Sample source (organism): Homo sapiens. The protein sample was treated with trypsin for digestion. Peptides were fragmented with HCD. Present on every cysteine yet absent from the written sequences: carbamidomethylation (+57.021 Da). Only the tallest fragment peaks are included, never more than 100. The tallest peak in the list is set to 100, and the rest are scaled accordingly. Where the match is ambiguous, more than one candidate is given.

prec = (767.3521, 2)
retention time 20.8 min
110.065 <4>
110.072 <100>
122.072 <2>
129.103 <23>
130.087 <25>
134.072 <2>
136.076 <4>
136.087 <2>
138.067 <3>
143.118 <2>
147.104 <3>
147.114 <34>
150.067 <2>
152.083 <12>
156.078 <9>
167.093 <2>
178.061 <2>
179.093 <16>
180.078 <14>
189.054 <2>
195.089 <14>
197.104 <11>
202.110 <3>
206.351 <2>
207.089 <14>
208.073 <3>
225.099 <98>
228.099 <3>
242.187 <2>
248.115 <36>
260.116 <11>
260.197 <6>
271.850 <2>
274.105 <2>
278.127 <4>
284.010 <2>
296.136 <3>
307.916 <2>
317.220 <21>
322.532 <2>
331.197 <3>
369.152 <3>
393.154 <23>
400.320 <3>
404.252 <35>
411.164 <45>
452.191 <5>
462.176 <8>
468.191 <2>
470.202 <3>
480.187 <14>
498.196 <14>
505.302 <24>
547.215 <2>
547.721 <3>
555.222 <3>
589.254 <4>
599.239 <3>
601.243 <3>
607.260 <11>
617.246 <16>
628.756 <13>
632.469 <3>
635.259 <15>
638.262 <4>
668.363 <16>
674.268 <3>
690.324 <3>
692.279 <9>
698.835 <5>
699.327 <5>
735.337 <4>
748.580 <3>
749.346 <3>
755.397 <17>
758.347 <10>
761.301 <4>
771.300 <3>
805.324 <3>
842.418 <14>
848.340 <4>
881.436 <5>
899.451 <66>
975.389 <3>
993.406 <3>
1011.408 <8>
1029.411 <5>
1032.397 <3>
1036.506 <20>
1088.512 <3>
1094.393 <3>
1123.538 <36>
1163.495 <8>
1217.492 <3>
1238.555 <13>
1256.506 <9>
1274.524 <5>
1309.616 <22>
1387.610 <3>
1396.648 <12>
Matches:
  HSADSHGSSYTSGIK	0.99
Modified residues: none | Molecular formula: C63H96N20O25 | Matched intensity: 78% | Bond coverage: 14 of 14 | Protein match: FERM domain-containing protein 1 (FRMD1, Q8N878) | Residues the ladder does not order: none
Explained peaks:
imm. H	110.072
y1-H2O	129.103
y1-NH3	130.087
imm. Y	136.076
y1	147.114
int(HG-CO)	167.093
int(HG)	195.089
a2	197.104
b2-H2O	207.089
b2	225.099
y2-H2O	242.187
y2	260.197
int(SAD)	274.105
b3-H2O	278.127
b3	296.136
y3	317.220
int(SHGS)	369.152
b4-H2O	393.154
y4	404.252
b4	411.164
a5	470.202
b5-H2O	480.187
b5	498.196
y5	505.302
a6	607.260
b6-H2O	617.246
b13-H2O²⁺	628.756
b6	635.259
y6	668.363
b7-H2O	674.268
b7	692.279
y7	755.397
prec-H2O²⁺	758.347
b8-H2O	761.301
y8	842.418
b9-H2O	848.340
y9-H2O	881.436
y9	899.451
b10-H2O	1011.408
b10	1029.411
y10	1036.506
y11	1123.538
b12	1217.492
y12	1238.555
b13-H2O	1256.506
b13	1274.524
y13	1309.616
b14	1387.610
y14	1396.648